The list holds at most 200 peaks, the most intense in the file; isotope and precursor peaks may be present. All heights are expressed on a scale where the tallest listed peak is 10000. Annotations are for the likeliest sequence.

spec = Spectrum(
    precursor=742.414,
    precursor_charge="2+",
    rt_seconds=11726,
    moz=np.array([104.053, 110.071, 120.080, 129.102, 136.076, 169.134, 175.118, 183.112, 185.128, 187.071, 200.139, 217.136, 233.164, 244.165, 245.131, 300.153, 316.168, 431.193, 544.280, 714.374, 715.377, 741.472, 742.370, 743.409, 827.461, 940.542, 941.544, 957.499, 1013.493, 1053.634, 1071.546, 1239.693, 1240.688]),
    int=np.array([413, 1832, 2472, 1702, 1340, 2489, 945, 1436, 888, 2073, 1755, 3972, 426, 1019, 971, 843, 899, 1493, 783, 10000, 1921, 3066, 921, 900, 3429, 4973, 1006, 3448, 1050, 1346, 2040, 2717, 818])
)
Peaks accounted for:
175.118 → y1
714.374 → y6
827.461 → y7
940.542 → y8
1053.634 → y9
1239.693 → y11
245.131 → b2
431.193 → b4
544.280 → b5
217.136 → a2
187.071 → internal GE
300.153 → internal GEI
104.053 → M immonium
715.377 → y6 isotope
941.544 → y8 isotope
1240.688 → y11 isotope
Shortlist: {"LMGEILIPAELER": 0.50, "LMGEILLPAELER": 0.50}

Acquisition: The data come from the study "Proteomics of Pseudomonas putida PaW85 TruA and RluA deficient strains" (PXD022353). The material is from Pseudomonas putida KT2440. Recorded for this sample: strain: PaW85 (KT2440 isogenic); material: whole cells; genotype: wild type; medium: M9 glucose + casamino acids; time: mid-log phase. The proteins underwent trypsin digestion. Recorded on LTQ Orbitrap XL.